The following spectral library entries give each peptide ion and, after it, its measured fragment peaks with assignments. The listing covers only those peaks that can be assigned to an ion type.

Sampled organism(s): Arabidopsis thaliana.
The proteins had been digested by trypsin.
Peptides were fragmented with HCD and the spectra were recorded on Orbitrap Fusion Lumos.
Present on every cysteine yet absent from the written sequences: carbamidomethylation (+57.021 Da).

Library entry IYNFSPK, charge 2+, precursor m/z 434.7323
BEGIN PEAKS
[120.08,100] (immonium F),
[129.10,52] (y1-H2O),
[130.09,13] (y1-NH3),
[136.08,67] (immonium Y),
[147.11,30] (y1),
[226.15,10] (y2-H2O),
[244.17,46] (y2),
[249.16,34] (a2),
[331.20,19] (y3),
[478.27,19] (y4),
[592.31,31] (y5),
[755.37,45] (y6)
END PEAKS
Estimated probability: 99%